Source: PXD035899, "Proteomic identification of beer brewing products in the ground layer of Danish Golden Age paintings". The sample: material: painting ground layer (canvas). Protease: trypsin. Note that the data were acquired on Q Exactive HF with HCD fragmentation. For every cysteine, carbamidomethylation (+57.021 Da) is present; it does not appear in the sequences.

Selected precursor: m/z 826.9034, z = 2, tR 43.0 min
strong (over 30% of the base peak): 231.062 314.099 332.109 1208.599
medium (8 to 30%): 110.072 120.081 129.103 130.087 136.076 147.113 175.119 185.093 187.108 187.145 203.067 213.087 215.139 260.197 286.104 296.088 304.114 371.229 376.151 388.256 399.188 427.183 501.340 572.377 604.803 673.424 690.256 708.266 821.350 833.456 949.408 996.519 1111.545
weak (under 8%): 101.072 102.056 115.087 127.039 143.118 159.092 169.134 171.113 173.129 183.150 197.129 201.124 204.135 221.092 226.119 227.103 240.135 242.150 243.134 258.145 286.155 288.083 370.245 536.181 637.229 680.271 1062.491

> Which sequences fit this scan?
DDTLPDYCTAIQLK
Probability correct: 99%

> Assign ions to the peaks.
Imm-Q: 101.07
y1-H2O: 129.10
y1-NH3: 130.09
Imm-Y: 136.08
y1: 147.11
internal PD-CO: 185.09
internal TL-CO: 187.15
internal TL-H2O: 197.13
a2: 203.07
internal PD: 213.09
internal TL: 215.14
b2: 231.06
internal IQ: 242.15
y2: 260.20
a3: 304.11
b3-H2O: 314.10
b3: 332.11
y3-H2O: 370.25
y3-NH3: 371.23
internal PDY: 376.15
y3: 388.26
b4-H2O: 427.18
y4: 501.34
internal PDYC: 536.18
y5: 572.38
y10++: 604.80
internal PDYCT: 637.23
y6: 673.42
internal PDYCTA: 708.27
y7: 833.46
y8: 996.52
y9: 1111.55
y10: 1208.60

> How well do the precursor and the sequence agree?
The theoretical m/z is 826.8954, which gives an error of +9.6 ppm.